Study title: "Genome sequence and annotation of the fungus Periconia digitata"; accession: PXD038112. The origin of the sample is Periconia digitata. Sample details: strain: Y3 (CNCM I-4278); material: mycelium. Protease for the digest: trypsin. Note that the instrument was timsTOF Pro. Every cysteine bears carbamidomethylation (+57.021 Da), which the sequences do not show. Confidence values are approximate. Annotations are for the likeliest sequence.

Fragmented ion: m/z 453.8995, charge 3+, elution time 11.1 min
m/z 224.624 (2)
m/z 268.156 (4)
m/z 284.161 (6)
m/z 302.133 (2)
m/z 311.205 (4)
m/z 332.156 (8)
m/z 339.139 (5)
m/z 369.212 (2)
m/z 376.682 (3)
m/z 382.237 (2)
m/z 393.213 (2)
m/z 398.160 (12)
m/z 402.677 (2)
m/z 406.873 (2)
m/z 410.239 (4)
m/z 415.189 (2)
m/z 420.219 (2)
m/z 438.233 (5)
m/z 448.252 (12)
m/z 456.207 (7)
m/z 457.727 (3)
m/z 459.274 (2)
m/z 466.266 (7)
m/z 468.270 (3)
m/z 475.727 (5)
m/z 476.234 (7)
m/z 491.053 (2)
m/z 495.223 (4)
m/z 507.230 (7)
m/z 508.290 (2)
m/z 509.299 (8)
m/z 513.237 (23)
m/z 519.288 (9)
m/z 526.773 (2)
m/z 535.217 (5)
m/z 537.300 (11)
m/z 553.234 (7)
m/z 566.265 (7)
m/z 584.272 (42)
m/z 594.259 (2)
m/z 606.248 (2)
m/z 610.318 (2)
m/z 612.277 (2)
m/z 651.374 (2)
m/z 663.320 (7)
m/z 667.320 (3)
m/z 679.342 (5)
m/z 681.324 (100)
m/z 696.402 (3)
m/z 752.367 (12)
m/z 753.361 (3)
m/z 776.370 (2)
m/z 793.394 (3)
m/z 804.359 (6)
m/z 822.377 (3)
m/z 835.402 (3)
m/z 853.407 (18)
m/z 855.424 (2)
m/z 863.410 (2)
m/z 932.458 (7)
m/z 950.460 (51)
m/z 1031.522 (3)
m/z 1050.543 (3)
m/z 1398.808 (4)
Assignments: 513.237 = y5; 584.272 = y6 +A; 681.324 = y7 +P; 752.367 = y8 +A; 376.682 = y8++; 853.407 = y9 +T; 950.460 = y10 +P; 410.239 = b5; 495.223 = y5-H2O; 566.265 = y6-H2O; 663.320 = y7-H2O; 835.402 = y9-H2O; 1031.522 = y11-H2O; 369.212 = AVPT internal; 398.160 = PAGGD internal; 438.233 = PTAPA internal; 535.217 = PAGGDH internal; 537.300 = PAVPTA internal
Candidates, best first:
1. AAPAVPTAPAGGDHK, probability 0.90
Formula: C59H94N18O19
Monoisotopic mass: 1358.6943 Da
Precursor mass error: -12.9 ppm
Bonds covered: 6 of 14
Organism: Periconia digitata